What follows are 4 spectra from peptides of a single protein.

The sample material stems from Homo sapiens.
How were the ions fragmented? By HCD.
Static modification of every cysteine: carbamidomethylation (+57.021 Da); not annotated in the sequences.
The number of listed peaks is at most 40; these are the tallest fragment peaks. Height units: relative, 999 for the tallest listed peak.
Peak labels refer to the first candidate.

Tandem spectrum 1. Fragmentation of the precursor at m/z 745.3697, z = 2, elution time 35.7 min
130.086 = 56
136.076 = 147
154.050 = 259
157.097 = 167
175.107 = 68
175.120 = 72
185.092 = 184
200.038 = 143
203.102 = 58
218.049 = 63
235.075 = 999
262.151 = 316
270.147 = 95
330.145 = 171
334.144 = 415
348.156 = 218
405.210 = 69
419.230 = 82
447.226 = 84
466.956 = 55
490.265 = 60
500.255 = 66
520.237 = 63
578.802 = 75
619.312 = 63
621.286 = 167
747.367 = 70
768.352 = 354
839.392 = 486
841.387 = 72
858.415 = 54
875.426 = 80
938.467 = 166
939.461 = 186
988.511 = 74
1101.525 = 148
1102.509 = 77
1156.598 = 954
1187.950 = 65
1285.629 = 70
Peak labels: 235.075 -> b2; 1156.598 -> y10; 334.144 -> b3; 262.151 -> y2; 270.147 -> b3-64; 875.426 -> y7; 578.802 -> y10(2+); 988.511 -> y8; 175.120 -> y1; 747.367 -> y6; 619.312 -> y5; 490.265 -> y4
Likeliest peptide: SM[Oxidation]VPALQQELDSR
Confidence in the match: 99%
Competing matches: none

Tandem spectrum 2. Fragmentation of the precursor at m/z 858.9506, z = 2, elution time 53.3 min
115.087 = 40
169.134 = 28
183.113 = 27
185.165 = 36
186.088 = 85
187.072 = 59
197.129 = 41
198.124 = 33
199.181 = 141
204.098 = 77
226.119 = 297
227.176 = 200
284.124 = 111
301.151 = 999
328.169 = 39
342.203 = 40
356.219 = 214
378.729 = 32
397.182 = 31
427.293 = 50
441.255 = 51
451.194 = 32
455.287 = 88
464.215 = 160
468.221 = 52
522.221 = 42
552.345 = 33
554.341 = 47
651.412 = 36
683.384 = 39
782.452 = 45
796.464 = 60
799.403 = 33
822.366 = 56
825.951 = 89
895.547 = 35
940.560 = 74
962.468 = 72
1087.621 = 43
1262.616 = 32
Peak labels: 301.151 -> y3; 226.119 -> internal PQ; 356.219 -> b3; 227.176 -> b2; 464.215 -> y4; 199.181 -> a2; 284.124 -> y3-17; 455.287 -> b4; 186.088 -> y2-18; 204.098 -> y2; 187.072 -> y2-17; 822.366 -> y7; 441.255 -> internal PVML; 427.293 -> a4; 782.452 -> b7; 522.221 -> internal TEQY; 197.129 -> internal VP; 342.203 -> internal LEV; 328.169 -> internal PVM; 651.412 -> b6; 198.124 -> internal PQ-28; 552.345 -> b5; 1262.616 -> y11; 169.134 -> internal VP-28
Likeliest peptide: LLEVPVMLTEQYPQG
Confidence in the match: 99%
Competing matches: none

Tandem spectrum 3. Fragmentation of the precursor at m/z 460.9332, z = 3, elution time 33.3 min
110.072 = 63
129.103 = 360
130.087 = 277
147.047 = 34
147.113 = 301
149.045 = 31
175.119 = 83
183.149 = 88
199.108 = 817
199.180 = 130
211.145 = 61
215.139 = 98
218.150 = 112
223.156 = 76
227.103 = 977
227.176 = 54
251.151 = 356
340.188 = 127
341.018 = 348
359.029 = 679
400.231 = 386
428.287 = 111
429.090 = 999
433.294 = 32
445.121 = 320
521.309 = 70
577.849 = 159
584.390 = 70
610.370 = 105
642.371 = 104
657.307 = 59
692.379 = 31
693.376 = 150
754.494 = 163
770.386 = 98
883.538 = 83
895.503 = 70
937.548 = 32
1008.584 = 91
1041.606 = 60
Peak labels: 227.103 -> b2; 199.108 -> a2; 129.103 -> y1-18; 147.113 -> y1; 130.087 -> y1-17; 754.494 -> y7; 577.849 -> y11(2+); 340.188 -> b3; 218.150 -> y2; 428.287 -> y4; 642.371 -> y12(2+); 183.149 -> internal PL-28; 883.538 -> y8; 521.309 -> y10(2+); 584.390 -> y5; 211.145 -> internal PL; 1041.606 -> y10
Likeliest peptide: PELGTEGLRPLAK
Confidence in the match: 99%
Competing matches: none

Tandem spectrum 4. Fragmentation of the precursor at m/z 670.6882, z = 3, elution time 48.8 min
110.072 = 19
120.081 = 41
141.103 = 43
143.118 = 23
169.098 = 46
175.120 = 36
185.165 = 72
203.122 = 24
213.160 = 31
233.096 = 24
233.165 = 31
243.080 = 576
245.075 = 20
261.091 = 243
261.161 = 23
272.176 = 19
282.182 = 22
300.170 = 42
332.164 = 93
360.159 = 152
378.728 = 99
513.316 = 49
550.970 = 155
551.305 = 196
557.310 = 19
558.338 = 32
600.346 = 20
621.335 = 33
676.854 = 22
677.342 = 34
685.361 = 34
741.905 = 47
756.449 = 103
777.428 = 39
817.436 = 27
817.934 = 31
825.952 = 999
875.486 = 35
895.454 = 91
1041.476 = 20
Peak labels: 825.952 -> y14(2+); 243.080 -> b2-18; 261.091 -> b2; 551.305 -> y14(3+) M+1; 550.970 -> y14(3+); 360.159 -> b3; 756.449 -> y6; 378.728 -> y6(2+); 332.164 -> a3; 513.316 -> y4; 741.905 -> y12(2+); 169.098 -> internal PA; 141.103 -> internal PA-28; 777.428 -> y13(2+); 175.120 -> y1; 875.486 -> y15(2+); 685.361 -> y11(2+); 621.335 -> y10(2+); 817.934 -> y14-17(2+) M+1; 817.436 -> y14-17(2+); 233.096 -> a2; 282.182 -> internal PAL; 676.854 -> y11-17(2+); 557.310 -> y9(2+)
Likeliest peptide: [Acetyl]-SMVPALQQELDSRPQLR
Confidence in the match: 99%
Competing matches: none

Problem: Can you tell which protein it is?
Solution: Isochorismatase domain-containing protein 2 (ISOC2, Q96AB3).

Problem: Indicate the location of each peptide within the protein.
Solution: LLEVPVMLTEQYPQG (50-64), PELGTEGLRPLAK (70-82), SMVPALQQELDSR (86-98), SMVPALQQELDSRPQLR (86-102).

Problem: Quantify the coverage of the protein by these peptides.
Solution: They cover 45 of 205 residues (22%).